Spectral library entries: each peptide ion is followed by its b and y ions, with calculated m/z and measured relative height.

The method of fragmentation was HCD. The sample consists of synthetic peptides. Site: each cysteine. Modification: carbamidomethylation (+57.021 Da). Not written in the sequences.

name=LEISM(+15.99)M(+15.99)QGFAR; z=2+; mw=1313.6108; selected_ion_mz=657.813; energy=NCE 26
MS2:
175.119(12%) [y1]
243.134(100%) [b2]
246.156(15%) [y2]
356.218(14%) [b3]
363.174(2%) [y6^2]
393.224(7%) [y3]
436.691(11%) [y7^2]
443.250(5%) [b4]
450.246(21%) [y4]
480.207(34%) [y8^2]
536.749(84%) [y9^2]
578.305(13%) [y5]
590.285(3%) [b5]
601.271(9%) [y10^2]
725.340(24%) [y6]
737.321(2%) [b6]
865.379(3%) [b7]
872.375(18%) [y7]
922.401(1%) [b8]
959.407(83%) [y8]
1069.469(3%) [b9]
1072.491(39%) [y9]
1140.506(2%) [b10]
1201.534(3%) [y10]
//

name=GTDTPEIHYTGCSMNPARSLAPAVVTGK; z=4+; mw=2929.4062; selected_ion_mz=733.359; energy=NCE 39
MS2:
147.113(39%) [y1]
159.076(40%) [b2]
204.134(76%) [y2]
274.103(13%) [b3]
305.182(100%) [y3]
336.208(7%) [y7^2]
375.151(15%) [b4]
404.250(33%) [y4]
503.319(9%) [y5]
574.356(3%) [y6]
633.880(5%) [y13^2]
671.409(21%) [y7]
690.902(3%) [y14^2]
739.702(5%) [y21^3]
742.446(2%) [y8]
756.422(2%) [y15^2]
799.938(2%) [y16^2]
851.389(2%) [b8]
852.761(2%) [y24^3]
879.953(2%) [y17^2]
958.988(8%) [y19^2]
1040.519(9%) [y20^2]
1109.049(5%) [y21^2]
1266.753(4%) [y13]
1313.623(4%) [b25^2]
1386.676(2%) [y26^2]
//

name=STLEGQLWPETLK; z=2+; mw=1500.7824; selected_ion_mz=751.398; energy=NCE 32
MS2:
147.113(6%) [y1]
189.087(12%) [b2]
260.197(4%) [y2]
302.171(5%) [b3]
361.245(12%) [y3]
431.214(5%) [b4]
488.235(2%) [b5]
490.287(4%) [y4]
587.340(100%) [y5]
616.294(3%) [b6]
657.359(1%) [y11^2]
729.378(4%) [b7]
773.419(39%) [y6]
886.503(20%) [y7]
915.457(2%) [b8]
1014.562(4%) [y8]
1071.583(34%) [y9]
1200.626(16%) [y10]
1313.710(5%) [y11]
//